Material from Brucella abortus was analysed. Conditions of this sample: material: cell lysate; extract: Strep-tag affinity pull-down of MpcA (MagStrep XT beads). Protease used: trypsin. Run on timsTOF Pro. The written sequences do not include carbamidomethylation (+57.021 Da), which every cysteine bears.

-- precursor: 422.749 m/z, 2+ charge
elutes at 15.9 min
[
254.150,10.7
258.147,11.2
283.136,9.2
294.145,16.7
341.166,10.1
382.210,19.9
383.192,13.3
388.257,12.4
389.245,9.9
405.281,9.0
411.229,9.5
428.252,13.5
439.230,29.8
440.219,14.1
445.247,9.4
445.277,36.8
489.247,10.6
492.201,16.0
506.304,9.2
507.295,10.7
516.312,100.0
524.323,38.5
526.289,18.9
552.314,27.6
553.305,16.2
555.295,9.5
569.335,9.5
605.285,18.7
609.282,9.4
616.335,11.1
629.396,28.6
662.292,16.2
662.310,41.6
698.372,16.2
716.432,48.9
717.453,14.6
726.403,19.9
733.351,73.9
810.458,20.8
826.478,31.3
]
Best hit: QSLAGLQK
Conf.: near certain, 99%
Modifications: none
Elemental formula: C36H65N11O12
Order not shown by the fragments: L6-Q7
Ion assignments:
388.257  y3
445.277  y4
516.312  y5
629.396  y6
716.432  y7
698.372  b7
258.147  y2-NH3
428.252  y4-NH3
382.210  b4-H2O
383.192  b4-NH3
439.230  b5-H2O
440.219  b5-NH3
552.314  b6-H2O
553.305  b6-NH3